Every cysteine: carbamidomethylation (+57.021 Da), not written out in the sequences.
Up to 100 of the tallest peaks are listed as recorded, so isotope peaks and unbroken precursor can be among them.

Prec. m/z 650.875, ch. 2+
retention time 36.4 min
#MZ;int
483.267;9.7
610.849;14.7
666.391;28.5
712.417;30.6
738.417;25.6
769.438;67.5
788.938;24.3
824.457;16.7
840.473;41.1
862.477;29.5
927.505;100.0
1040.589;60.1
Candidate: LFLSAGPNVNIR [0.90]
Modifications: none
Formula: C59H97N17O16
Calculated mass: 1299.7299 Da
Explained intensity: 67%
Bond coverage: 5 of 11
Precursor neutral mass: 1299.735 Da
Stretches of unproven order: L1-F2, P7-R12
Fragment annotation: 712.417: y6, 769.438: y7, 840.473: y8, 927.505: y9, 1040.589: y10

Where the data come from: Sample source (organism): Arabidopsis thaliana. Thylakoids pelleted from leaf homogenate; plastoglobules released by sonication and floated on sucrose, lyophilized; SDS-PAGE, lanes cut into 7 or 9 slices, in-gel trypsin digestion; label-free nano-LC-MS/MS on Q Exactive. Conditions of this sample: strain: Col-0; time: 2.5 weeks growth; medium: soil, 16 hour photoperiod. Protein digestion was performed with trypsin. Spectrometer: Q Exactive.